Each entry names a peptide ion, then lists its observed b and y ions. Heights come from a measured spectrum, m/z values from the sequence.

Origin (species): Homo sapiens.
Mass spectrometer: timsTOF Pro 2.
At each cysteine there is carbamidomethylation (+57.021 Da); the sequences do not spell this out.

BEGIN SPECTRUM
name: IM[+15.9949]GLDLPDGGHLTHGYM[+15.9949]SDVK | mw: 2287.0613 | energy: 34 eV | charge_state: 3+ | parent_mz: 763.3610
m=583.779 i=38 = y10++
m=659.343 i=41 = b6
m=709.330 i=32 = y13++
m=737.361 i=55 = b14++
m=758.339 i=48 = y6
m=815.360 i=29 = y7
m=815.370 i=100 = y15++
m=871.423 i=46 = b8
m=929.425 i=42 = y17++
m=985.967 i=38 = y18++
m=1014.478 i=39 = y19++
m=1021.951 i=26 = b19++
m=1087.996 i=34 = y20++
m=1473.715 i=22 = b14
END SPECTRUM

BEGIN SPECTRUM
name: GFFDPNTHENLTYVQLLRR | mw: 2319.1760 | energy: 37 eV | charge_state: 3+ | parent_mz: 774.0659
m=352.166 i=54 = b3
m=467.193 i=100 = b4
m=474.293 i=54 = y7++
m=557.388 i=60 = y4
m=564.245 i=45 = b5
m=638.380 i=53 = y10++
m=771.431 i=79 = y12++
m=821.955 i=21 = y13++
m=878.976 i=48 = y14++
m=927.503 i=68 = y15++
m=985.016 i=45 = y16++
m=1058.550 i=76 = y17++
m=1073.539 i=30 = b18++
END SPECTRUM

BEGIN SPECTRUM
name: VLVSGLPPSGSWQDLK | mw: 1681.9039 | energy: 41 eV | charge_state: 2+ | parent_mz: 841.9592
m=260.197 i=70 = y2
m=312.228 i=72 = b3
m=375.224 i=53 = y3
m=399.260 i=23 = b4
m=456.282 i=100 = b5
m=569.366 i=71 = b6
m=666.419 i=41 = b7
m=833.415 i=49 = y7
m=850.503 i=47 = b9
m=1017.500 i=52 = y9
m=1114.553 i=96 = y10
m=1284.658 i=6 = y12
m=1371.690 i=71 = y13
m=1470.759 i=5 = y14
m=1536.806 i=17 = b15
END SPECTRUM

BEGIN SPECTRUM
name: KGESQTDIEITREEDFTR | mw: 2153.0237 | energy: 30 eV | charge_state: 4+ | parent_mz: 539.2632
m=315.166 i=37 = b3
m=423.235 i=45 = y3
m=476.728 i=44 = y7++
m=527.252 i=42 = y8++
m=530.257 i=19 = b5
m=538.262 i=42 = y4
m=583.794 i=48 = y9++
m=631.305 i=37 = b6
m=648.315 i=100 = y10++
m=667.305 i=25 = y5
m=704.857 i=81 = y11++
m=746.332 i=39 = b7
m=762.370 i=56 = y12++
m=796.347 i=19 = y6
m=859.416 i=34 = b8
m=988.458 i=23 = b9
END SPECTRUM

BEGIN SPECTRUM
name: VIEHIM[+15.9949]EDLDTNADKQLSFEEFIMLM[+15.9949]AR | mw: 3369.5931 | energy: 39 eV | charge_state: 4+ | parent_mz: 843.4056
m=319.162 i=52 = y5++
m=375.704 i=65 = y6++
m=393.191 i=69 = y3
m=449.238 i=60 = y7++
m=492.229 i=43 = b8++
m=506.276 i=83 = y4
m=592.345 i=41 = b5
m=606.284 i=58 = b10++
m=637.316 i=94 = y5
m=651.815 i=68 = y10++
m=656.808 i=45 = b11++
m=713.830 i=57 = b12++
m=749.348 i=35 = b13++
m=750.400 i=100 = y6
m=868.423 i=48 = b7
m=879.950 i=67 = y14++
m=897.469 i=31 = y7
m=934.938 i=35 = b16++
m=983.450 i=53 = b8
m=991.480 i=47 = b17++
m=1026.511 i=13 = y8
m=1030.003 i=15 = y17++
m=1034.996 i=36 = b18++
m=1080.527 i=31 = y18++
m=1096.534 i=17 = b9
m=1108.531 i=36 = b19++
m=1155.554 i=41 = y9
m=1173.052 i=45 = b20++
m=1211.561 i=23 = b10
m=1237.573 i=58 = b21++
m=1302.622 i=36 = y10
m=1311.107 i=64 = b22++
m=1312.609 i=49 = b11
m=1426.652 i=48 = b12
m=1446.677 i=38 = y24++
m=1612.716 i=25 = b14
END SPECTRUM

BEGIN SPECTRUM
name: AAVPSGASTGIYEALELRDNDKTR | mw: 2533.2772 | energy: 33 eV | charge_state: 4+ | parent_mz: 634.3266
m=404.262 i=25 = y3
m=509.275 i=65 = y8++
m=633.331 i=38 = y5
m=665.857 i=50 = y11++
m=730.379 i=52 = y12++
m=748.358 i=45 = y6
m=947.487 i=69 = y16++
m=1026.521 i=32 = y18++
m=1055.032 i=55 = y19++
m=1098.548 i=100 = y20++
END SPECTRUM

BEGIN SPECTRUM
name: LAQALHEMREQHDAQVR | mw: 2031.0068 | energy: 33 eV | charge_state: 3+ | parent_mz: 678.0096
m=274.187 i=69 = y2
m=313.187 i=54 = b3
m=473.283 i=59 = y4
m=588.310 i=46 = y5
m=634.367 i=63 = b6
m=635.309 i=61 = y10++
m=654.330 i=71 = b11++
m=699.831 i=91 = y11++
m=722.859 i=81 = b12++
m=763.410 i=44 = b7
m=768.360 i=65 = y12++
m=780.373 i=65 = b13++
m=824.902 i=100 = y13++
m=860.421 i=65 = y14++
m=924.450 i=81 = y15++
END SPECTRUM

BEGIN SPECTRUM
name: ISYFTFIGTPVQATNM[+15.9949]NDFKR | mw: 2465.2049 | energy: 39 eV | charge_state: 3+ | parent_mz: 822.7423
m=364.187 i=47 = b3
m=612.303 i=19 = b5
m=679.352 i=38 = y5
m=718.851 i=100 = y12++
m=759.371 i=34 = b6
m=769.375 i=47 = y13++
m=797.886 i=58 = y14++
m=826.388 i=28 = y6
m=854.428 i=40 = y15++
m=872.455 i=26 = b7
m=927.962 i=55 = y16++
m=978.486 i=25 = y17++
m=1030.524 i=41 = b9
m=1052.020 i=45 = y18++
m=1112.515 i=23 = y9
m=1133.552 i=62 = y19++
m=1177.068 i=48 = y20++
m=1339.642 i=19 = y11
END SPECTRUM

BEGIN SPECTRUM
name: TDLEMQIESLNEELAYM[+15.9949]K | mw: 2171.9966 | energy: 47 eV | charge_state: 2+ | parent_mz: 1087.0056
m=294.148 i=55 = y2
m=330.166 i=61 = b3
m=457.212 i=92 = y3
m=459.209 i=79 = b4
m=528.249 i=45 = y4
m=590.249 i=28 = b5
m=641.333 i=81 = y5
m=718.308 i=100 = b6
m=770.375 i=33 = y6
m=831.392 i=65 = b7
m=899.418 i=36 = y7
m=960.434 i=91 = b8
m=1013.461 i=45 = y8
m=1047.466 i=56 = b9
m=1126.545 i=13 = y9
m=1160.550 i=59 = b10
m=1213.577 i=85 = y10
m=1274.593 i=76 = b11
m=1342.620 i=82 = y11
m=1403.636 i=24 = b12
m=1455.704 i=67 = y12
m=1532.678 i=36 = b13
m=1583.762 i=36 = y13
END SPECTRUM

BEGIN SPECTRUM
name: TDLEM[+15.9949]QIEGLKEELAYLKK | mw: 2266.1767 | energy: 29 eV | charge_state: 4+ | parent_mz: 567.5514
m=217.082 i=76 = b2
m=622.392 i=74 = y5
m=646.385 i=61 = y11++
m=710.906 i=33 = y12++
m=734.303 i=54 = b6
m=735.476 i=22 = y6
m=831.477 i=100 = y14++
m=847.387 i=29 = b7
m=864.519 i=45 = y7
m=969.516 i=74 = y16++
m=993.562 i=18 = y8
END SPECTRUM

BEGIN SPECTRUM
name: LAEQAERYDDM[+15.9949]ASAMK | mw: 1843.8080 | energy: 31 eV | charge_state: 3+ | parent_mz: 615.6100
m=436.222 i=53 = y4
m=442.230 i=3 = b4
m=507.260 i=37 = y5
m=513.267 i=18 = b5
m=596.267 i=62 = b10++
m=602.260 i=38 = y10++
m=642.309 i=17 = b6
m=654.295 i=30 = y6
m=666.782 i=48 = y11++
m=702.300 i=100 = y12++
m=766.329 i=49 = y13++
m=769.322 i=28 = y7
m=830.851 i=97 = y14++
m=866.369 i=50 = y15++
m=961.474 i=21 = b8
END SPECTRUM

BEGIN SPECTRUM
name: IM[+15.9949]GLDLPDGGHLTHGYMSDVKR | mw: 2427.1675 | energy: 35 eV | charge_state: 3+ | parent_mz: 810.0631
m=261.127 i=59 = b2
m=546.259 i=86 = b5
m=604.341 i=53 = y5
m=618.308 i=94 = b12++
m=659.343 i=43 = b6
m=735.382 i=94 = y6
m=847.404 i=100 = b16++
m=871.423 i=35 = b8
m=885.423 i=76 = y16++
m=941.965 i=56 = y17++
m=985.466 i=71 = b10
m=999.479 i=61 = y18++
m=1084.531 i=86 = y20++
m=1158.049 i=57 = y21++
m=1193.573 i=15 = y10
END SPECTRUM

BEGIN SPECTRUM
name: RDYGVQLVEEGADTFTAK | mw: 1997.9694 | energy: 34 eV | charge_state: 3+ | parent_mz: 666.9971
m=360.177 i=74 = b6++
m=416.719 i=24 = b7++
m=466.266 i=25 = y4
m=492.220 i=100 = b4
m=567.314 i=37 = y5
m=584.280 i=44 = y11++
m=591.289 i=45 = b5
m=595.296 i=60 = b10++
m=719.347 i=75 = b6
m=754.386 i=20 = y14++
m=810.399 i=38 = y8
m=832.431 i=42 = b7
m=931.500 i=44 = b8
m=939.442 i=53 = y9
m=1060.542 i=47 = b9
m=1068.484 i=51 = y10
m=1189.585 i=39 = b10
m=1280.637 i=35 = y12
END SPECTRUM

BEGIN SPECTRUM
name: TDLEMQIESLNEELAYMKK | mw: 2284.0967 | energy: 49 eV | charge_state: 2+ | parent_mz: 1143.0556
m=459.209 i=79 = b4
m=569.312 i=62 = y4
m=590.249 i=100 = b5
m=640.349 i=61 = y5
m=718.308 i=57 = b6
m=753.433 i=60 = y6
m=831.392 i=34 = b7
m=960.434 i=59 = b8
m=1011.518 i=84 = y8
m=1125.561 i=52 = y9
m=1160.550 i=69 = b10
m=1238.645 i=51 = y10
m=1325.677 i=18 = y11
m=1403.636 i=43 = b12
m=1454.720 i=18 = y12
m=1567.804 i=60 = y13
END SPECTRUM